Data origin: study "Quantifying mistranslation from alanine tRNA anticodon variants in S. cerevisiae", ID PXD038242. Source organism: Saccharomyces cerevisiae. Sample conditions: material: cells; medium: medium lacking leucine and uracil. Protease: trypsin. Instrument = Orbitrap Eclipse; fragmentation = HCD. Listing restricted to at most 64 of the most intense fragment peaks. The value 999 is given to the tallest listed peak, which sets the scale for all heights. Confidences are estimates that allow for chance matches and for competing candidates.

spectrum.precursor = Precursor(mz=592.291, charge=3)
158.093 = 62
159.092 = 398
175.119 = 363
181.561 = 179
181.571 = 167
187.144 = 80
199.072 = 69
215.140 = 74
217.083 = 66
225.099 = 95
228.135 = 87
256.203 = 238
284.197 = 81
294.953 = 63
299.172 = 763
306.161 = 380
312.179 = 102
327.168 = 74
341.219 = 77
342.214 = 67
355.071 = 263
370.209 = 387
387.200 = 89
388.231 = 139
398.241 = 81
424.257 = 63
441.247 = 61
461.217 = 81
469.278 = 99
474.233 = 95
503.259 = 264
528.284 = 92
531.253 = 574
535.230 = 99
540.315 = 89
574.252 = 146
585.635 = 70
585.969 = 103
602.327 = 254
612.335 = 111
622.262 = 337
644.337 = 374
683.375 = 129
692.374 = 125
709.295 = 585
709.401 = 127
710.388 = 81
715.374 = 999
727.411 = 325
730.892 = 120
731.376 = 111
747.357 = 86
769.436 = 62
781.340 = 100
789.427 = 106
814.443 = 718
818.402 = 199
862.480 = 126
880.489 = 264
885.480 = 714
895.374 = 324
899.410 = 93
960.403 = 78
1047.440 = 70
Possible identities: {"K(ac)ISHTTK(ac)WSSNDMR": "90%"}
Mods: acetylation on K1 and acetylation on K7
Chemical formula: C75H119N23O25S
Intensity explained: 31%
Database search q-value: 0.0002
Protein match: Clathrin coat assembly protein AP180B (YAP1802, P53309)
Protein's organism: Saccharomyces cerevisiae
Residues the ladder does not order: K1-I2, S3-T6, N11-D12
Peak labels:
- 709.295: y6
- 531.253: int(K(ac)WSS)
- 159.092: immonium W
- 306.161: y2
- 175.119: y1
- 622.262: y5
- 895.374: y7
- 880.489: b7
- 256.203: a2
- 862.480: b7-H2O
- 692.374: b6-H2O
- 535.230: y4
- 284.197: b2
- 710.388: b6
- 158.093: y1-NH3